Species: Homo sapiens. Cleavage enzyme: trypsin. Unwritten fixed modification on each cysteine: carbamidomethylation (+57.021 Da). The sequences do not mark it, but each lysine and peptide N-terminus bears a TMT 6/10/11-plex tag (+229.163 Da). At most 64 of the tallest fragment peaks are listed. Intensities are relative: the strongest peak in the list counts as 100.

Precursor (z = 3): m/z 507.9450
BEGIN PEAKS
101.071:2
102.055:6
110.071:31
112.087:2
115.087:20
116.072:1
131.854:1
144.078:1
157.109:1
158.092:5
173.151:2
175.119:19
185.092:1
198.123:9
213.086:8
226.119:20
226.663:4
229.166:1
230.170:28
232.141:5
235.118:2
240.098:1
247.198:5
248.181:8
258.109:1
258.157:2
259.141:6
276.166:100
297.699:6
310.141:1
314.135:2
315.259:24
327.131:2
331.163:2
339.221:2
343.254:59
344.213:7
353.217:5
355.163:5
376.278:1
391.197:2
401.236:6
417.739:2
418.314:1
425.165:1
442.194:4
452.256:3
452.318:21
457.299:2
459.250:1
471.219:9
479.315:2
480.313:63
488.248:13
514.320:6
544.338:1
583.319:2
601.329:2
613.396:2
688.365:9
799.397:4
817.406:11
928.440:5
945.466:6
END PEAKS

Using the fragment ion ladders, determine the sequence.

The 3+ precursor at m/z 507.9450 corresponds to a neutral mass of 1520.813 Da.

y series, reading in from the C-terminus, initial value water plus a proton (19.018):
y1 175.119: +156.101 = R
y2 276.166: +101.047 = T
y3 391.197: +115.031 = D
y4 488.248: +97.051 = P
y5 601.329: +113.081 = L/I
y6 688.365: +87.036 = S
y7 817.406: +129.041 = E
y8 945.466: +128.060 = Q
From the end of the y ladder to the whole peptide (MH+): 576.35 = a gap that this step does not resolve

The b-ion series, read from the N-terminus, with a start of 1.007 (one proton):
b1 343.254: +342.247 = L/I with the terminal +229.16
b2 480.313: +137.059 = H

Between the cleavages of b 480.313 and y 945.466, by the precursor mass: 97.05 = P

The peptide matched here is LHPQESLPDTR; its mass is calculated as 1520.815 Da. Caveat: nothing in these steps tells L from I.

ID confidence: 99%
Fragment matches: [(175.12, "y1"), (276.17, "y2"), (391.20, "y3"), (488.25, "y4"), (601.33, "y5"), (688.37, "y6"), (817.41, "y7"), (945.47, "y8"), (343.25, "b1"), (480.31, "b2"), (353.22, "b4++"), (417.74, "b5++"), (157.11, "y1-H2O"), (158.09, "y1-NH3"), (258.16, "y2-H2O"), (259.14, "y2-NH3"), (471.22, "y4-NH3"), (583.32, "y5-H2O"), (799.40, "y7-H2O"), (928.44, "y8-NH3"), (344.21, "b4-H2O++"), (315.26, "a1"), (452.32, "a2"), (185.09, "int. PD-CO"), (198.12, "int. PQ-CO"), (213.09, "int. PD"), (226.12, "int. PQ"), (235.12, "int. HP"), (240.10, "int. QE-H2O"), (258.11, "int. QE"), (314.14, "int. PDT"), (355.16, "int. PQE"), (442.19, "int. PQES"), (101.07, "immonium Q"), (102.06, "immonium E"), (110.07, "immonium H"), (112.09, "immonium R-NH3"), (230.17, "whole tag")]